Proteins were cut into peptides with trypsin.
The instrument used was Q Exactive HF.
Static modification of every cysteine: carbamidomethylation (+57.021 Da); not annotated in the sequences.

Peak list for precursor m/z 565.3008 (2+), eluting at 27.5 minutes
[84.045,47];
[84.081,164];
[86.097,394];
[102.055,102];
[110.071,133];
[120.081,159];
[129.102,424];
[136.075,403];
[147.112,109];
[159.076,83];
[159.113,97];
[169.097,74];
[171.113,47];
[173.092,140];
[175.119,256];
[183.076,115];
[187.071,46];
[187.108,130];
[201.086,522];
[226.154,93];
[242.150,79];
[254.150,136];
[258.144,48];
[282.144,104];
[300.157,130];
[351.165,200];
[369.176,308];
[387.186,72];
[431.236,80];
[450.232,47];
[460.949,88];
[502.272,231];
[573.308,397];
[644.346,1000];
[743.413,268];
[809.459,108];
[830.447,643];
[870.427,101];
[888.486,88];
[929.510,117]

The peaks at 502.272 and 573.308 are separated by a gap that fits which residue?
A residue mass of 71.037, that of alanine (A), matches the observed gap of 71.036.

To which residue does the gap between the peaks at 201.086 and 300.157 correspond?
Taking the difference yields 99.071, in agreement with valine (V), residue mass 99.068.

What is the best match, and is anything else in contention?
EAVSVAAANAAR
P(correct): 99%

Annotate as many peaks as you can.
84.045 E-H2O immonium; 102.055 a1; 159.113 int. VS-CO; 169.097 int. VS-H2O; 171.113 int. AV; 173.092 a2; 175.119 y1; 183.076 b2-H2O; 187.108 int. VS; 201.086 b2; 242.150 int. VAA; 258.144 int. AVS; 282.144 b3-H2O; 300.157 b3; 369.176 b4-H2O; 387.186 b4; 431.236 y4; 502.272 y5; 573.308 y6; 644.346 y7; 743.413 y8; 830.447 y9; 929.510 y10

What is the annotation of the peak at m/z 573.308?
The ion at m/z 573.308 is y6, corresponding to the last 6 residues (AANAAR), charge 1+.